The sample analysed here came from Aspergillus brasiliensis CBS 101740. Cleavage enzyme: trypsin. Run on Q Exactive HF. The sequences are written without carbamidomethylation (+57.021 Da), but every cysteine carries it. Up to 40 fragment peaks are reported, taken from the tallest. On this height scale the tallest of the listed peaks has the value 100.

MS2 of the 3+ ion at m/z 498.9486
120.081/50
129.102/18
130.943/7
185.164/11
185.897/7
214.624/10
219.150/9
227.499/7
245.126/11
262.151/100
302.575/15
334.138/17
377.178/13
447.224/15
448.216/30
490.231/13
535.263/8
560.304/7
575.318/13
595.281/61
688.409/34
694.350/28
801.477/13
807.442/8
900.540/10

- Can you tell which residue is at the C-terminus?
  It is arginine (R).

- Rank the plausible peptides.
  IKFDAILVFADSR (almost certain)

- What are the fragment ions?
  120.081 = imm F; 245.126 = y2-NH3+; 262.151 = y2+; 334.138 = int. FDA; 377.178 = y3+; 447.224 = int. FDAI; 448.216 = y4+; 575.318 = b5+; 595.281 = y5+; 688.409 = b6+; 694.350 = y6+; 801.477 = b7+; 807.442 = y7+; 900.540 = b8+

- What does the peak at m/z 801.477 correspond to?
  m/z 801.477 is b7+: the first 7 residues (IKFDAIL), charge 1+.